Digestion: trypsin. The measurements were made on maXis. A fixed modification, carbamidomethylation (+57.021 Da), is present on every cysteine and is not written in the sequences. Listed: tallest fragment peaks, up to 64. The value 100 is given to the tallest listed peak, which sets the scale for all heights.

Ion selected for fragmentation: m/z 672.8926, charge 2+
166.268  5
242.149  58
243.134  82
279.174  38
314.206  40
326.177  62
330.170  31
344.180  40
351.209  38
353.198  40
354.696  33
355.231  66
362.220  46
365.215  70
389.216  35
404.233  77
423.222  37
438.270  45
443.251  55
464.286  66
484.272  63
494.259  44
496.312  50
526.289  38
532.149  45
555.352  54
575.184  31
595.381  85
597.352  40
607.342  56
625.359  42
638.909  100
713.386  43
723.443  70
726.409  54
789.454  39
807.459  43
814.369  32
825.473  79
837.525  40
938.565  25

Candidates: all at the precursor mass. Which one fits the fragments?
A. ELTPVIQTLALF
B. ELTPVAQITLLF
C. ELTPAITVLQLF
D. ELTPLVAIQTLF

Answer: C
Match counts for b and y ions: 3 for A, 3 for B, 7 for C and 4 for D.

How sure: 99%
Identified fragments: 243.134 [b2]; 279.174 [y2]; 326.177 [b3-H2O]; 344.180 [b3]; 423.222 [b4-H2O]; 494.259 [b5-H2O]; 595.381 [int(PAITVL)]; 607.342 [b6-H2O]; 625.359 [b6]; 726.409 [b7]; 807.459 [b8-H2O]; 825.473 [b8]; 938.565 [b9]